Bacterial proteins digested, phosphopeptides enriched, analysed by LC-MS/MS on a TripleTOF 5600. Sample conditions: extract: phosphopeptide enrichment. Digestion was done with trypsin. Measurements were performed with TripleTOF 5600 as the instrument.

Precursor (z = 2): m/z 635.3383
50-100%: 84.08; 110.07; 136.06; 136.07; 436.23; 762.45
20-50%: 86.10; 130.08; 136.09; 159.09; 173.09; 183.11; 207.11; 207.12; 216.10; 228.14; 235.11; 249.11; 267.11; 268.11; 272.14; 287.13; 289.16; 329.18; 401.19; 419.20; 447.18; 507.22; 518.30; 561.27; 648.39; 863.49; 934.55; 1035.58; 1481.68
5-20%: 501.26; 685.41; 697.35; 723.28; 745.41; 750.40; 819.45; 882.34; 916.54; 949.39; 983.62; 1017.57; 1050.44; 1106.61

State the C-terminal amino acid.
R (arginine).

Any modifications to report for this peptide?
Nope.

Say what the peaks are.
289.16 y(2), 436.23 y(3), 648.39 y(5), 762.45 y(6), 863.49 y(7), 1035.58 y(9), 1106.61 y(10), 235.11 b(2), 419.20 y(3)-NH3, 745.41 y(6)-NH3, 1017.57 y(9)-H2O, 86.10 L/I immonium

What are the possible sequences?
YATATNLVFNR
Probability: 99%

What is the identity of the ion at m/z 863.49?
For m/z 863.49, the assignment is y(7): the last 7 residues (TNLVFNR), charge 1+.

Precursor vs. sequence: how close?
We calculate m/z 635.3329, so the error is +8.4 ppm.

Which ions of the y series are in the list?
y2, y3, y5, y6, y7, y9 and y10.